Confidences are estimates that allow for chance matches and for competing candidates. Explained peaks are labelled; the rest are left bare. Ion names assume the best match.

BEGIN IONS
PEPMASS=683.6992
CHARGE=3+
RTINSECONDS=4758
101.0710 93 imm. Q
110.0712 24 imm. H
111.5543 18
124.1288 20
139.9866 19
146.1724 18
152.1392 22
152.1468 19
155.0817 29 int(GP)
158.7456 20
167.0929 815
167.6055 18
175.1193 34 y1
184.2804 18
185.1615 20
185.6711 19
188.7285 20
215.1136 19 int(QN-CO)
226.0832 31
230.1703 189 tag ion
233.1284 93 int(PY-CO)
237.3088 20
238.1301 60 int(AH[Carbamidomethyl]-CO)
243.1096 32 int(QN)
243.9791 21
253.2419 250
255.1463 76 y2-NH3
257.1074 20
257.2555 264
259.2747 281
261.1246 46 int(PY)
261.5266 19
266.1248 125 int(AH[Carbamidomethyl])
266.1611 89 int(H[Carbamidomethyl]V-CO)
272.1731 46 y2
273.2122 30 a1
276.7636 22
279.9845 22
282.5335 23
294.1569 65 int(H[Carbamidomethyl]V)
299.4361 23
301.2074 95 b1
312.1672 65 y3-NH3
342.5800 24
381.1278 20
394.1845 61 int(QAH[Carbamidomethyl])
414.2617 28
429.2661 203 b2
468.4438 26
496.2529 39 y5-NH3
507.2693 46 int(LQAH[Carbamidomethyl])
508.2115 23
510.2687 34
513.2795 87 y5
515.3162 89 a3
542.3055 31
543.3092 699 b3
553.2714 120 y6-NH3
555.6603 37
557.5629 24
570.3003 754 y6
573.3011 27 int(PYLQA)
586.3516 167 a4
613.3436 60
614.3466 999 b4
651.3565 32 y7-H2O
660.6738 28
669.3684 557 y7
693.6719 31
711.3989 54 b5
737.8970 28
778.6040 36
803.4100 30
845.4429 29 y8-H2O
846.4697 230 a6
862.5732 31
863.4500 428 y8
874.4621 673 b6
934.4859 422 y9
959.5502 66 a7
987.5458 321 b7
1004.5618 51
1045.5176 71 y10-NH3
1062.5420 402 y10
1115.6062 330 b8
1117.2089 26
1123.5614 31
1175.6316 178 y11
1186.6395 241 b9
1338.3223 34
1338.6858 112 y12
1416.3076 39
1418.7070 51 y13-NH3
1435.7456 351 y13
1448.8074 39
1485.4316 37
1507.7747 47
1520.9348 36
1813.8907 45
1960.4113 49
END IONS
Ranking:
1) [TMT6plex]-AQNAPYLQAH[Carbamidomethyl]VGPSGPR (0.90)
Modifications: a TMT 6/10/11-plex tag on the N-terminus and carbamidomethylation on H10 | Chemical formula: C87[13C]4H142N27[15N]O26 | Theoretical neutral mass: 2048.0755 Da | Error: +0.2 ppm | Share of listed intensity explained: 75% | Backbone bonds with an ion: 14 of 16 | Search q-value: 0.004 | Taxon: Mytilus galloprovincialis | Order not shown by the fragments: P13-G15

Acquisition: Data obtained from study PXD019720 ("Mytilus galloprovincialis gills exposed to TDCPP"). The sample was prepared from Mytilus galloprovincialis. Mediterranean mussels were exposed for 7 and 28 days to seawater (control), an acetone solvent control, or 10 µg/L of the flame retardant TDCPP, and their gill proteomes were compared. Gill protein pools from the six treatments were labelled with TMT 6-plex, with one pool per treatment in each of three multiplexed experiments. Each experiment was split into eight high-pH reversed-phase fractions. Conditions of this sample: run type: fraction series; material: gills; mixed conditions: control, solvent control (acetone) and TDCPP 10 µg/L at 7 and 28 days; extract: high pH reversed-phase peptide fraction; fraction: fraction 5. Protease for the digest: trypsin. MS/MS acquired on LTQ Orbitrap Elite.